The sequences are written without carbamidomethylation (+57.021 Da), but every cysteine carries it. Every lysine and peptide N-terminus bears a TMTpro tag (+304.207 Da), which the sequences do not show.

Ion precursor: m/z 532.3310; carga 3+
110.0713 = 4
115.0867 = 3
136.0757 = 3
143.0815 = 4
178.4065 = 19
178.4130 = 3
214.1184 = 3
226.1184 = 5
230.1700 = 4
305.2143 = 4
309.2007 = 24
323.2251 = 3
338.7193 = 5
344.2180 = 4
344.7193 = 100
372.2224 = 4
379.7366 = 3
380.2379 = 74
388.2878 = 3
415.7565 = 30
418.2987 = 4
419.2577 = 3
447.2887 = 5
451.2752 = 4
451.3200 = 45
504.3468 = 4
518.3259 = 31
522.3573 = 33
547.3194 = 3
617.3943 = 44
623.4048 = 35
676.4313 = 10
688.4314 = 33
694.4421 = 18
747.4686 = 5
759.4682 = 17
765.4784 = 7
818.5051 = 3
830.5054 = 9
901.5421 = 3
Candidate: AAAVAAAAATAK
Est. probability: 0.99
PTMs: only the fixed ones
Theoretical neutral mass: 1593.9699 Da
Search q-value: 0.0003
Protein's organism: Homo sapiens
Precursor neutral mass: 1593.971 Da
Peptide ends: one end was not made by the enzyme
Order not shown by the fragments: A1-A2
What each peak is: {"int AA-CO": 115.0867, "int AA": 143.0815, "int AAA": 214.1184, "tag ion": 305.2143, "y4-H2O++": 338.7193, "b2": 447.2887, "y1": 451.3200, "y2-H2O": 504.3468, "b3": 518.3259, "y2": 522.3573, "b4": 617.3943, "y3": 623.4048, "y4-H2O": 676.4313, "b5": 688.4314, "y4": 694.4421, "y5-H2O": 747.4686, "b6": 759.4682, "y5": 765.4784, "y6-H2O": 818.5051, "b7": 830.5054, "b8": 901.5421}

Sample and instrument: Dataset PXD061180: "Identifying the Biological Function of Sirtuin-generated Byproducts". The biological source of the sample is Homo sapiens. Sample conditions: strain: HCT116; material: cell lysate; extract: soluble fraction after 48-58 °C heat gradient; multiplexed treatments: water control, O-acetyl-ADP-ribose, ADP-ribose, nicotinamide, NAD, AMP (1 mM each). The proteins underwent trypsin digestion. Mass spectrometer Orbitrap Fusion Lumos, fragmentation HCD.